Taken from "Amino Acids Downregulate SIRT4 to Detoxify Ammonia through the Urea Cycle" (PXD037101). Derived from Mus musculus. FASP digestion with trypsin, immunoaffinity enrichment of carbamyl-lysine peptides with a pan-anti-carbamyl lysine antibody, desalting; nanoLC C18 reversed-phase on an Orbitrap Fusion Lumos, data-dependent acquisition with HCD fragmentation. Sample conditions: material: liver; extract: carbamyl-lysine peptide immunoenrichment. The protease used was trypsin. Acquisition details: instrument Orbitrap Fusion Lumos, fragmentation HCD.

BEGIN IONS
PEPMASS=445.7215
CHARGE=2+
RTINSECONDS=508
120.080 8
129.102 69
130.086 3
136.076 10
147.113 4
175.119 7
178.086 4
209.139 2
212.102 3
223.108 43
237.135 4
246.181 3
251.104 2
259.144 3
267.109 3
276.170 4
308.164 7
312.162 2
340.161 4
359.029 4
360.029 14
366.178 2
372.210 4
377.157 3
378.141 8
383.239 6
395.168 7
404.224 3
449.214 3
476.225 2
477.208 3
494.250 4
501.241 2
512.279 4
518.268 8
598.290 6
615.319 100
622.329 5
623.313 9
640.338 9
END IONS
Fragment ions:
y1-H2O: 129.10
y1-NH3: 130.09
Imm-Y: 136.08
y1: 147.11
a2: 223.11
y2: 246.18
b2: 251.10
y5-NH3^2: 312.16
int. EHV: 366.18
int. QEH-H2O: 377.16
y3: 383.24
int. QEH: 395.17
y4: 512.28
y5-H2O: 622.33
y5-NH3: 623.31
y5: 640.34
Best candidate: SYQEHVK
Match probability: 99%
Intensity explained: 47% | Cleavages seen: 5 of 6 | From protein: Guanylate-binding protein 2 (Gbp2, Q9Z0E6) | Taxon: Mus musculus | Observed mass: 889.428 Da